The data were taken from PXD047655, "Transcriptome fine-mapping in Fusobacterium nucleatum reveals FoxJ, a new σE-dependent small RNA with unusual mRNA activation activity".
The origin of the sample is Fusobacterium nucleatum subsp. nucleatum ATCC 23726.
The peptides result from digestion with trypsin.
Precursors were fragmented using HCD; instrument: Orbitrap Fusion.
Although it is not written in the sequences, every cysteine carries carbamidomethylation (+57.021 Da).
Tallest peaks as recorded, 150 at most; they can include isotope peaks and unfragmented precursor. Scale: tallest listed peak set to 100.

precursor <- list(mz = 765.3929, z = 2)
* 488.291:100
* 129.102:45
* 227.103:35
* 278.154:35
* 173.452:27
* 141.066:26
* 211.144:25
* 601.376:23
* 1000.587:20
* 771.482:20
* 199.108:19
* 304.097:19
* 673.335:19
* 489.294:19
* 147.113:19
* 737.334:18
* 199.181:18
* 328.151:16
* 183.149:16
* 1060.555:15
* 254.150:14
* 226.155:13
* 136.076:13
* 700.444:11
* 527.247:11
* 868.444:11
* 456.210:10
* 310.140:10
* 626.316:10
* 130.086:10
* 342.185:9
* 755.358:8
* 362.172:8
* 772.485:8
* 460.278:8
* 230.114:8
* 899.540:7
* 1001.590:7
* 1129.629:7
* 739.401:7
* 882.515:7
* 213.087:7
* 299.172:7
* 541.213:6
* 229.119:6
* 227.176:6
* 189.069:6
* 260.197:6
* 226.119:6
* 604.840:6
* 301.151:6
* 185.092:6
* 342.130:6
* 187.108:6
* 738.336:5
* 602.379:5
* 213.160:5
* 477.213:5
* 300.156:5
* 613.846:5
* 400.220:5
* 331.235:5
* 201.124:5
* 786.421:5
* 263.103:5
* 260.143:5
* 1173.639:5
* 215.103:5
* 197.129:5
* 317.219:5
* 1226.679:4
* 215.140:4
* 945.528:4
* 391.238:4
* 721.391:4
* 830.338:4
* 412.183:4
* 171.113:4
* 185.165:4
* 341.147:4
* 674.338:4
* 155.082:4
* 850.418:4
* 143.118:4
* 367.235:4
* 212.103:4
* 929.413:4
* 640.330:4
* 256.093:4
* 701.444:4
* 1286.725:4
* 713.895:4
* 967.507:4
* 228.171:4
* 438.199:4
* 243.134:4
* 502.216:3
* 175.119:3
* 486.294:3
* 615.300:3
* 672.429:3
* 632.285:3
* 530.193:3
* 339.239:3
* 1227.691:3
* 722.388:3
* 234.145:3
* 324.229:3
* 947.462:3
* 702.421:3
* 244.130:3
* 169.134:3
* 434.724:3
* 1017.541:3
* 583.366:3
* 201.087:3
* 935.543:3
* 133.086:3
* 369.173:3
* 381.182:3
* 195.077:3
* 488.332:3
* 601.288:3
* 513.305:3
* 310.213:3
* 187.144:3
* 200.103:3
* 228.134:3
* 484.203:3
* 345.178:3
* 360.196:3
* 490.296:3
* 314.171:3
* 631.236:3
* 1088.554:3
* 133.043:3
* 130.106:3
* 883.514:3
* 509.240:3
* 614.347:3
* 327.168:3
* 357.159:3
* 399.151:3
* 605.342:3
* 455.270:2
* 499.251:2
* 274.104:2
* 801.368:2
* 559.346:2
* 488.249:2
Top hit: MGDPETQAVLPLMK (0.99)
Mods: none; Formula: C66H112N16O21S2; Calculated mass: 1528.7629 Da; Bonds covered: 12 of 13; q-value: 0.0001
Annotation: 129.102: y1-18, 130.086: y1-17, 130.106: y1-18 M+1, 147.113: y1, 189.069: b2, 260.143: y2-18, 278.154: y2, 299.172: internal QAV, 301.151: internal TQA, 304.097: b3, 310.140: internal PET-18, 310.213: internal VLP, 324.229: internal LPL, 328.151: internal PET, 342.130: internal DPE, 342.185: internal PLM, 391.238: y3, 399.151: internal GDPE, 400.220: internal TQAV, 455.270: internal LPLM, 456.210: internal PETQ, 488.291: y4, 489.294: y4 M+1, 490.296: y4 M+2, 527.247: internal PETQA, 530.193: b5, 601.376: y5, 602.379: y5 M+1, 604.840: y11-18^2, 605.342: y11-18^2 M+1, 613.846: y11^2, 614.347: y11^2 M+1, 626.316: internal PETQAV, 631.236: b6, 700.444: y6, 701.444: y6 M+1, 771.482: y7, 772.485: y7 M+1, 830.338: b8, 882.515: y8-17, 883.514: y8-17 M+1, 899.540: y8, 929.413: b9, 1000.587: y9, 1001.590: y9 M+1, 1129.629: y10, 1226.679: y11, 1227.691: y11 M+1
Apparently also in the isolation window: KVFDVIEAEGLNKLPVCM[Oxidation]SK/3 at m/z 765.07, with 228.171: b2, 234.145: y2, 381.182: y3, 541.213: y4, 702.421: b6, 737.334: y6, 850.418: y7